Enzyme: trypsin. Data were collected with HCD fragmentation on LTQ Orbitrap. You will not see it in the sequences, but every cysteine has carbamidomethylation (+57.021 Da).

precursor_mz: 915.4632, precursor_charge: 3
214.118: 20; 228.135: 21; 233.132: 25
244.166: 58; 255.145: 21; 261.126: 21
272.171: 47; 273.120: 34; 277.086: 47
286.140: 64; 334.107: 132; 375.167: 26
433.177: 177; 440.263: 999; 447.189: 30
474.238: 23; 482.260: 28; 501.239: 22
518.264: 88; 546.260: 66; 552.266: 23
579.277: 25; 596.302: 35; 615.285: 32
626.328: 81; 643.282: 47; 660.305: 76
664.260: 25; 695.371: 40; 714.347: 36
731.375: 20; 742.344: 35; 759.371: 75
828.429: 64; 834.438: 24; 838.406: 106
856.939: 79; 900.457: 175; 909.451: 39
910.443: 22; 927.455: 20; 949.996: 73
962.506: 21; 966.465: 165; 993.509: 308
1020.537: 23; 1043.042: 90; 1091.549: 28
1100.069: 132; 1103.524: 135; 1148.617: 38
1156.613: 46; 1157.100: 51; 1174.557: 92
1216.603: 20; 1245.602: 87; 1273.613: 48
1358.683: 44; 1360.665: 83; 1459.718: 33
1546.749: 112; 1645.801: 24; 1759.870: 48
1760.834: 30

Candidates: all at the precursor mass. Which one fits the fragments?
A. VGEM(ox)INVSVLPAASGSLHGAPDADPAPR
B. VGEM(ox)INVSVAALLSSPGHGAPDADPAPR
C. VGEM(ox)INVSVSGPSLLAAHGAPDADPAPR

The answer is C, VGEM(ox)INVSVSGPSLLAAHGAPDADPAPR.

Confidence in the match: 0.99
Matched peaks: 214.12 (internal NV), 228.14 (internal IN), 233.13 (internal M(ox)I-CO), 255.15 (y2-NH3), 261.13 (internal M(ox)I), 272.17 (y2), 277.09 (internal EM(ox)), 286.14 (b3), 334.11 (internal GEM(ox)), 375.17 (internal M(ox)IN), 433.18 (b4), 440.26 (y4), 447.19 (internal GEM(ox)I), 474.24 (internal M(ox)INV), 482.26 (b5-CH4SO), 518.26 (a5), 546.26 (b5), 552.27 (y11++), 579.28 (y12-NH3++), 596.30 (b6-CH4SO), 626.33 (y6), 643.28 (b6-NH3), 660.31 (b6), 695.37 (b7-CH4SO), 731.38 (a7), 742.34 (b7-NH3), 759.37 (b7), 828.43 (y17++), 838.41 (y8), 856.94 (y18++), 900.46 (y19++), 909.45 (y9), 927.46 (b9-H2O), 950.00 (y20++), 966.47 (y10), 993.51 (y21++), 1043.04 (y22++), 1091.55 (y23-NH3++), 1100.07 (y23++), 1103.52 (y11), 1156.61 (y24++), 1174.56 (y12), 1245.60 (y13), 1273.61 (b13), 1358.68 (y14)